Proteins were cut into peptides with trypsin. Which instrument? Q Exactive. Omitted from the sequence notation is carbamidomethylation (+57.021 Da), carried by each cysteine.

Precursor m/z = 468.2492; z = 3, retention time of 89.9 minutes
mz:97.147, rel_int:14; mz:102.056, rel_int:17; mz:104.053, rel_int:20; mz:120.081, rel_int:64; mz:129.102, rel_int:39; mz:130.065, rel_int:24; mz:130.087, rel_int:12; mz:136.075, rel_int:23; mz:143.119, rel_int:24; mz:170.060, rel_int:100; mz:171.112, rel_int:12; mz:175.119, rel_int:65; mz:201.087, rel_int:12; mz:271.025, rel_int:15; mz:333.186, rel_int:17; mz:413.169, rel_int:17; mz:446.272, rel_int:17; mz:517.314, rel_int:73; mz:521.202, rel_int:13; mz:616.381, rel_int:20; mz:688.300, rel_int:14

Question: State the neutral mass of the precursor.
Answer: 1401.726 Da; that is (m/z − 1.00728) times 3.

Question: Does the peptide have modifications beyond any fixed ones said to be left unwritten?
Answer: Negative.

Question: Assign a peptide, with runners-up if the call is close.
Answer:
1. QFPADEVVALASR (0.99)

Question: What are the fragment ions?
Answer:
  102.056 imm(E)
  120.081 imm(F)
  143.119 int VA-CO
  171.112 int VA
  175.119 y1
  333.186 y3
  413.169 int PADE
  446.272 y4
  517.314 y5
  616.381 y6
  688.300 b6